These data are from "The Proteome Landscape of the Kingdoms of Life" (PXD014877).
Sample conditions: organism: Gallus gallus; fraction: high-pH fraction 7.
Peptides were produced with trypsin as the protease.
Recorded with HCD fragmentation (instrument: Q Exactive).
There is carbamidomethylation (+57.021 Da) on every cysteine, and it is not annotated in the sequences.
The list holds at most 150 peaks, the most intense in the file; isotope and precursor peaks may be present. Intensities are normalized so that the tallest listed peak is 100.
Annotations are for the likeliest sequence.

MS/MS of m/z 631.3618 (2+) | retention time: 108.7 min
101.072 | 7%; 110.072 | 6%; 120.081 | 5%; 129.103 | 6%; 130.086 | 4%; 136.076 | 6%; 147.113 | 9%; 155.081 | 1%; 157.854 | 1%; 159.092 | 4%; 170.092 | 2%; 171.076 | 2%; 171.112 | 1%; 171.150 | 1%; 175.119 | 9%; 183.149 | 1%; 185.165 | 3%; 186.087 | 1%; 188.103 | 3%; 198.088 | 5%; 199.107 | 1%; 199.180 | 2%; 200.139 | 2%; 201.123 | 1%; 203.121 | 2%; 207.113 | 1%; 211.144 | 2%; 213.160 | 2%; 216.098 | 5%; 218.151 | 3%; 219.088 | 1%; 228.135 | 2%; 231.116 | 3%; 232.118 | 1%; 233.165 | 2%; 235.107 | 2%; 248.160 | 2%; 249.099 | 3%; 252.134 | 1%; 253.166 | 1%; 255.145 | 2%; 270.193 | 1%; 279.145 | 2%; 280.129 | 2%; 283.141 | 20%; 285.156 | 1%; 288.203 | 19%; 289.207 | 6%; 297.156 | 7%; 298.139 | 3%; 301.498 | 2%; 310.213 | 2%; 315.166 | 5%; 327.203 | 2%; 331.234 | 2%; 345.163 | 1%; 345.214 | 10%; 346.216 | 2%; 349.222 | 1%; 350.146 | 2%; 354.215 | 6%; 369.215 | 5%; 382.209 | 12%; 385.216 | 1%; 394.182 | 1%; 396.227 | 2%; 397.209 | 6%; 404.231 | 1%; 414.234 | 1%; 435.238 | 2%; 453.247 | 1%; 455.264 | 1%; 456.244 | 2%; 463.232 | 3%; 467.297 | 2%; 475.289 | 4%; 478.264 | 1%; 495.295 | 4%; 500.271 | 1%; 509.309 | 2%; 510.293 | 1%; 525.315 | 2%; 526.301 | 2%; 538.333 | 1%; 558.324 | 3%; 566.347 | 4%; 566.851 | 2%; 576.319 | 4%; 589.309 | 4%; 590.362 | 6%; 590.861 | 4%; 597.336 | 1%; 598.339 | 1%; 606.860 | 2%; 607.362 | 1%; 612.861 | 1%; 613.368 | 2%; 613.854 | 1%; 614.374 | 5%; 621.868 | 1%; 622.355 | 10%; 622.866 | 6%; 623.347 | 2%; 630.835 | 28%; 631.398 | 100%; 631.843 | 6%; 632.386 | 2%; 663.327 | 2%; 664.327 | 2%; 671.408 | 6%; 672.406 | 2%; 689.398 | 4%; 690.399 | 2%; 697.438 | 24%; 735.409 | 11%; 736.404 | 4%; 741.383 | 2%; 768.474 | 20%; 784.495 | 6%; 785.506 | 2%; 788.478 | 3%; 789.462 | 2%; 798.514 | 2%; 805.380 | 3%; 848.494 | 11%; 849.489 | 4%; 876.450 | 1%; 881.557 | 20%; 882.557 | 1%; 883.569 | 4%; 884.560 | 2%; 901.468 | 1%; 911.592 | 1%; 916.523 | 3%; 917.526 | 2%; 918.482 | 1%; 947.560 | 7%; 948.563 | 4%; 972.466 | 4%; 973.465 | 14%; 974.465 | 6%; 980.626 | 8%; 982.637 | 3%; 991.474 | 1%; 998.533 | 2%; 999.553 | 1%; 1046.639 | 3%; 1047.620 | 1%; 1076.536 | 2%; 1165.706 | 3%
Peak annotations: 147.113 (y_1), 218.151 (y_2), 331.234 (y_3), 475.289 (y_5), 735.409 (y_7), 848.494 (y_8), 947.560 (y_9), 1046.639 (y_10), 216.098 (b_2), 315.166 (b_3), 414.234 (b_4), 129.103 (y_1-H2O), 130.086 (y_1-NH3), 200.139 (y_2-H2O), 201.123 (y_2-NH3), 671.408 (y_7-CH4SO), 784.495 (y_8-CH4SO), 982.637 (y_10-CH4SO), 558.324 (y_11-H2O++), 198.088 (b_2-H2O), 297.156 (b_3-H2O), 298.139 (b_3-NH3), 396.227 (b_4-H2O), 397.209 (b_4-NH3), 509.309 (b_5-H2O), 510.293 (b_5-NH3), 101.072 (a_1), 188.103 (a_2), 622.355 (precursor-H2O++), 672.406 (y_7-CH4SO 13C), 849.489 (y_8 13C), 948.563 (y_9 13C)
Best hit: QSVVILM[+15.9949]GSLAK (0.99)
Mods: oxidation on M7
Formula: C55H100N14O17S
Calculated mass: 1260.7112 Da
Precursor mass error: -1.7 ppm
Intensity explained: 22%
Cleavages seen: 8 of 11
Measured neutral mass: 1260.709 Da